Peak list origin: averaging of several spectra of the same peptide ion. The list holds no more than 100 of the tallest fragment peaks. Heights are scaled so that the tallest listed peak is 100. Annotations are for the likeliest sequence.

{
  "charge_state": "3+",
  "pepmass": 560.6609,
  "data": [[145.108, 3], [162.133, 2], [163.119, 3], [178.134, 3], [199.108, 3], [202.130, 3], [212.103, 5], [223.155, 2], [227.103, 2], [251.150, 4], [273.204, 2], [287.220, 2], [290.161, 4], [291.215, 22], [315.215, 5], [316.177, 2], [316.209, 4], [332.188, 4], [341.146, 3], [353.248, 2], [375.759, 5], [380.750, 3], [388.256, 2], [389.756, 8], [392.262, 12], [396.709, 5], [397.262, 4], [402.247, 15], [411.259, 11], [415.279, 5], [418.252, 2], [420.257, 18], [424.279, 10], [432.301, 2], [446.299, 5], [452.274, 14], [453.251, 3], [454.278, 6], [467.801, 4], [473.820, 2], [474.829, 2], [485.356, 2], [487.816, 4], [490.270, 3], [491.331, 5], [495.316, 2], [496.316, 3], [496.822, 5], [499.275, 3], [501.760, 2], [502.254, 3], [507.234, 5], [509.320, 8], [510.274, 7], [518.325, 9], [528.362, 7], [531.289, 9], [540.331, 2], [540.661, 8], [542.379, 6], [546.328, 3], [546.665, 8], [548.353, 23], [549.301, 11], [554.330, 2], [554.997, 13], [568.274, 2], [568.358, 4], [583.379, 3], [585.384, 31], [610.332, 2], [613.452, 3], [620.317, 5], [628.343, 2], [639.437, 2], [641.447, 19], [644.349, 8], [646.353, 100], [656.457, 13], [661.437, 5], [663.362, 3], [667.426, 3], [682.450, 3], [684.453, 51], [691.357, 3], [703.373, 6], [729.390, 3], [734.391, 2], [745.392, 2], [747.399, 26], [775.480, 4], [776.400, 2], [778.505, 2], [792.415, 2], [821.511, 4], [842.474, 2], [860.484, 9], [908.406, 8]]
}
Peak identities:
291.215: y1
392.262: y2
491.331: y3
548.353: y4
661.437: y5
775.480: y6
202.130: b1
315.215: b2
452.274: b3
332.188: b5^2
792.415: b6
396.709: b6^2
453.251: b7^2
510.274: b8^2
273.204: y1-H2O
501.760: b8-NH3^2
287.220: a2
424.279: a3
341.146: PNE internal
568.274: PNELN internal
145.108: whole tag
Best candidate: [iTRAQ4plex]-GIHPNELNIGVTK[iTRAQ4plex] (prob. 0.99)
Modifications: an iTRAQ 4-plex tag on the N-terminus and an iTRAQ 4-plex tag on K13
Chemical formula: C69[13C]6H126N20[15N]2O21
Theoretical neutral mass: 1678.9610 Da
Intensity explained: 19%
Bond coverage: 11 of 12

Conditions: Taxon: Plasmodium falciparum. Fragmented by HCD.